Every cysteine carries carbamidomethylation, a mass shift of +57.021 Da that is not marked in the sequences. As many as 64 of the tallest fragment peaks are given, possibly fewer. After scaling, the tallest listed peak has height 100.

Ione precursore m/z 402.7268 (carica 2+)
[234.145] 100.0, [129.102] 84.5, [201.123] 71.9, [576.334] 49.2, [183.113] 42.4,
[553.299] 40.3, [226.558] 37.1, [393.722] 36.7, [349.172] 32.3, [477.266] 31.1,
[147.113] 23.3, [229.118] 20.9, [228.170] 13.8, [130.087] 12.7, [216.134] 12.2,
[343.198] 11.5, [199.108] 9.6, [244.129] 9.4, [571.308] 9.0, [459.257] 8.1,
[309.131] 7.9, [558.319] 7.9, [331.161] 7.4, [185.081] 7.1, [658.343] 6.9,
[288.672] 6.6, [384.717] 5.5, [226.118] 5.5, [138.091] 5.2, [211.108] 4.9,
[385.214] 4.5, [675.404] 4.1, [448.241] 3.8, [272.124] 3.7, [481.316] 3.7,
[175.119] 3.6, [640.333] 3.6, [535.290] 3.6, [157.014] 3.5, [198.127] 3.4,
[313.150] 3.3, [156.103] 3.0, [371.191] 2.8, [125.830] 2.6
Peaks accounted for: y1+ (147.113), y2+ (234.145), y3+ (349.172), y4+ (477.266), y5+ (576.334), y5++ (288.672), y6+ (675.404), b2+ (229.118), b5+ (571.308), b6+ (658.343), y1-H2O+ (129.102), y1-NH3+ (130.087), y2-H2O+ (216.134), y3-H2O+ (331.161), y4-H2O+ (459.257), y5-H2O+ (558.319), b2-H2O+ (211.108), b5-H2O+ (553.299), b6-H2O+ (640.333), a2+ (201.123), prec-H2O++ (393.722), int. VK (228.170), int. KD (244.129), int. VKD (343.198)
Match: EVVKDSK
How sure: very strong
Runners-up: n/a
Modifications: none; Mass error: +0.2 ppm; Cleavages seen: 6 of 6; Precursor neutral mass: 803.439 Da; Specificity: one end was not made by the enzyme; Residues whose order the peaks leave open: none

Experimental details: The study asks which enzymes the thermophilic anaerobic bacterium Fervidobacterium sp. 21710 uses to degrade chicken feather keratin. Cells were grown with feather or glucose as sole carbon source, and both the cellular proteome and the exoproteome were analysed by label-free shotgun proteomics and compared between feather and glucose cultures. Experimental condition: organism: Fervidobacterium sp; strain: DSM 21710; genome: CP126500. Enzyme: trypsin. Spectrometer: Orbitrap Exploris 480.